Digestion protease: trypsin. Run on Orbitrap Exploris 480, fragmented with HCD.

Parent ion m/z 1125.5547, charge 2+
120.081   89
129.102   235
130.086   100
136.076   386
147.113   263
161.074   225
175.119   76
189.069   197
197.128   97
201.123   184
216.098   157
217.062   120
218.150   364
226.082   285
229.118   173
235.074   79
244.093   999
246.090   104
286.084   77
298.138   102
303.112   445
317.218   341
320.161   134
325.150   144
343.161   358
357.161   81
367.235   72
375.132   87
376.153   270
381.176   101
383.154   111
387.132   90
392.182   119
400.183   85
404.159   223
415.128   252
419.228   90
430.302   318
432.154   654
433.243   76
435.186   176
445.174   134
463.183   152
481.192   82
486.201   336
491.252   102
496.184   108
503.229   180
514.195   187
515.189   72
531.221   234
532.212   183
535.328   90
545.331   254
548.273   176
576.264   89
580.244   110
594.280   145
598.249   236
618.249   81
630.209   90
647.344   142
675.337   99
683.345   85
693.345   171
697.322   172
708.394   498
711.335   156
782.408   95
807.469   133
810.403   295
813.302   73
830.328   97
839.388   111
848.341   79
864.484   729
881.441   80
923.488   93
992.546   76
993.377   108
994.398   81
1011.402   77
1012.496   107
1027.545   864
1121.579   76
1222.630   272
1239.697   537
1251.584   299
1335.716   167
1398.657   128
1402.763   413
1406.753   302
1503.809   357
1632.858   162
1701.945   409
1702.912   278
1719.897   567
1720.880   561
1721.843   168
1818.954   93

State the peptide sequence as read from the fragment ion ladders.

Precursor neutral mass is 2249.095 Da (m/z 1125.5547, charge state 2+).

y series read C-terminus first; origin at water plus a proton (19.018):
y1 147.113: +128.095 = K
y2 218.150: +71.037 = A
y3 317.218: +99.068 = V
y4 430.302: +113.084 = L/I
y5 545.331: +115.029 = D
y6 708.394: +163.063 = Y
y7 807.469: +99.075 = V
y8 864.484: +57.015 = G
y9 1027.545: +163.061 = Y
y11 1239.697: +212.152 = a mass that would fit L/I + V
y12 1402.763: +163.066 = Y
y13 1503.809: +101.046 = T
y14 1632.858: +129.049 = E
y15 1719.897: +87.039 = S
y16 1818.954: +99.057 = V
Final y -> MH+: 431.15 = a gap that this step does not resolve

b ladder, read from the N-terminal end, beginning with a proton (1.007):
b2 189.069: +188.062 = a mass that would fit G + M, or S + T
b3 303.112: +114.043 = N
b4 432.154: +129.042 = E
b5 531.221: +99.067 = V
b6 618.249: +87.028 = S
b8 848.341: +230.092 = a mass that would fit E + T, or M + V
b9 1011.402: +163.061 = Y

Together the steps give {188.062}NEVSETY{212.152}YGVYDLVAK, with each open stretch written as its mass. L stands for leucine or isoleucine, which have the same mass.

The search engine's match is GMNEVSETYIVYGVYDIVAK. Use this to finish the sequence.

Gap 188.062 -> GM (188.062)
Gap 212.152 -> IV (212.152)
Calculated mass 2249.093 Da; observed 2249.095 Da.

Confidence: almost certain
Assigned peaks:
129.102 y1-H2O
130.086 y1-NH3
136.076 imm(Y)
147.113 y1
161.074 a2
189.069 b2
201.123 y2-NH3
216.098 internal NE-CO
218.150 y2
226.082 internal NE-H2O
229.118 internal EV
244.093 internal NE
246.090 internal MN
286.084 b3-NH3
303.112 b3
317.218 y3
320.161 internal VYG
325.150 internal NEV-H2O
343.161 internal NEV
375.132 internal MNE
392.182 internal YDI
404.159 a4
415.128 b4-NH3
419.228 internal VYGV
430.302 y4
432.154 b4
433.243 internal IVYG
435.186 internal GVYD
481.192 internal SETY
491.252 internal VYDI
503.229 a5
514.195 b5-NH3
531.221 b5
545.331 y5
618.249 b6
708.394 y6
807.469 y7
830.328 b8-H2O
848.341 b8
864.484 y8
1011.402 b9
1027.545 y9
1239.697 y11
1402.763 y12
1503.809 y13
1632.858 y14
1719.897 y15
1818.954 y16